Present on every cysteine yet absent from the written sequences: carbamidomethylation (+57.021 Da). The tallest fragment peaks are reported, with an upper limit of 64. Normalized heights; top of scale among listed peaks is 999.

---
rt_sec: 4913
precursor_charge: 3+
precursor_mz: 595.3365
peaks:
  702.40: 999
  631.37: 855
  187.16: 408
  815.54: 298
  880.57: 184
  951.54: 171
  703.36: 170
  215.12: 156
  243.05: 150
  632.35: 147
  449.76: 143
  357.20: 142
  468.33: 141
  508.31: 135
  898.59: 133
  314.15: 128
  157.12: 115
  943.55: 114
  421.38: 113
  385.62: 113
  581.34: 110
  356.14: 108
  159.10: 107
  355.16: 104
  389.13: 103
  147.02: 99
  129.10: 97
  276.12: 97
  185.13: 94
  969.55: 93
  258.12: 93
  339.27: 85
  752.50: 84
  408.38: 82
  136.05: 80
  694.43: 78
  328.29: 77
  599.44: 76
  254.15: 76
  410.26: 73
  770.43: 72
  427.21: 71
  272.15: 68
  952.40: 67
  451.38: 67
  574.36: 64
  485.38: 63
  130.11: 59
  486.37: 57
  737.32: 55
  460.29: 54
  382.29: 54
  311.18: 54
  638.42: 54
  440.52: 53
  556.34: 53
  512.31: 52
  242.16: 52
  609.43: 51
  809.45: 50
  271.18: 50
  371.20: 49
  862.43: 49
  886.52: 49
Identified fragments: y1 (147.02) | y2 (276.12) | y3 (389.13) | y4 (460.29) | y5 (574.36) | y6 (631.37) | y7 (702.40) | y8 (815.54) | y8(2+) (408.38) | y9 (886.52) | y10 (943.55) | b2 (215.12) | b3 (272.15) | b5 (486.37) | b6 (599.44) | b9 (770.43) | b10(2+) (421.38) | b11 (898.59) | b11(2+) (449.76) | b12 (969.55) | b12(2+) (485.38) | y1-18 (129.10) | y2-18 (258.12) | y3-18 (371.20) | b3-18 (254.15) | b4-18 (355.16) | b5-18 (468.33) | b6-18 (581.34) | b7-18 (638.42) | b9-18 (752.50) | b12-18 (951.54) | a2 (187.16) | y6 13C (632.35) | y7 13C (703.36) | b12-18 13C (952.40)
What it could be: {"TLGTILGGGAGALAGNAIEK": 0.99}
Modified residues: none
Molecular formula: C77H134N22O26
Calculated monoisotopic mass: 1782.9840 Da
Precursor mass error: +2.1 ppm
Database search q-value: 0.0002
Protein match: 17 kDa surface antigen (HKX05_08495, A0A147JCV2)

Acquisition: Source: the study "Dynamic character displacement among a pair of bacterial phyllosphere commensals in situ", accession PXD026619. Species listed for the study: Rhizobium sp. Leaf68 and Sphingomonas sp. Leaf257. Two leaf commensal bacteria, Sphingomonas Leaf257 and Rhizobium Leaf68, were recovered from Arabidopsis phyllosphere after mono- or co-colonization and their proteomes compared. Growth on agar served as a reference to in planta conditions. The aim was to test whether co-occurrence shifts proteome allocation. For digestion, trypsin was used. Fragmentation was carried out by HCD, with Orbitrap Fusion as the instrument. The fragment scans are low resolution (about ±0.5 m/z).